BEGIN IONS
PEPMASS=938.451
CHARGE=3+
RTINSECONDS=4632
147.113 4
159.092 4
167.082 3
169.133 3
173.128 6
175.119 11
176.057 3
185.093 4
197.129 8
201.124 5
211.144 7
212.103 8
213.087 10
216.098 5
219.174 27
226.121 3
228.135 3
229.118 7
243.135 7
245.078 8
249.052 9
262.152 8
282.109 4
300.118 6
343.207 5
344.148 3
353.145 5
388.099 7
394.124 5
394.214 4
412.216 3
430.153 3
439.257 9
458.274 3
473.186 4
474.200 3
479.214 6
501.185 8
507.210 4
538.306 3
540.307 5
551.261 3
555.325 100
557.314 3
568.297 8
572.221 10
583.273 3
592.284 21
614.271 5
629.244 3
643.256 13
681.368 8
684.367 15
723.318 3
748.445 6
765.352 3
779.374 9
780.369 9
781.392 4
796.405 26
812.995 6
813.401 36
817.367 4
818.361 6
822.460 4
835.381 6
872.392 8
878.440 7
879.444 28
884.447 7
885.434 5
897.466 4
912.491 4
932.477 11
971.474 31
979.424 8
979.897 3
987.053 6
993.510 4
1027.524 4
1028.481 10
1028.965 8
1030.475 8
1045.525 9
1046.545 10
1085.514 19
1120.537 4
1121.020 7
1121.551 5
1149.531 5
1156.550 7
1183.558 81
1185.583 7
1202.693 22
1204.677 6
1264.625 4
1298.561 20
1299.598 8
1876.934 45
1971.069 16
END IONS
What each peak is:
169.13  int PV-CO
175.12  y1+
185.09  int DP-CO
197.13  int PV
201.12  a2+
211.14  int PL
213.09  int DP
216.10  int NT
228.14  int LN
229.12  b2+
243.14  int EI
245.08  int DE
262.15  y2+
282.11  int PDS-H2O
300.12  int PDS
343.21  y3-H2O+
344.15  b3+
394.12  int DDY
439.26  int PLLD
458.27  y4+
473.19  int DEID
479.21  a4+
507.21  b4+
538.31  y5-NH3+
555.33  y5+
568.30  int PLLDE
583.27  y11-H2O++
592.28  y11++
629.24  int PDSAEE
684.37  y6+
813.40  y7+
817.37  b7-H2O+
818.36  b7-NH3+
835.38  b7+
884.45  y8+
971.47  y9+
1027.52  b9-H2O+
1028.48  b9-NH3+
1045.53  b9+
1183.56  y11+
Candidates:
- LDDYLNTPLLDEIDPDSAEEPPVSR: 99%
Elemental formula: C122H189N29O47 | Calculated mass: 2812.3291 Da | Cleavages seen: 14 of 24 | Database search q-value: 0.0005 | Species: Homo sapiens | Order not shown by the fragments: L1-D2, L5-T7, P8-L9, L10-D14, P15-D16, P22-V23

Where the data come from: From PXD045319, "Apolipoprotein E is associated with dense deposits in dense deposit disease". Species sampled: Homo sapiens. Conditions of this sample: material: laser-microdissected glomeruli (FFPE kidney biopsy); clinical group: C3 glomerulonephritis. The peptides come from proteins digested with trypsin.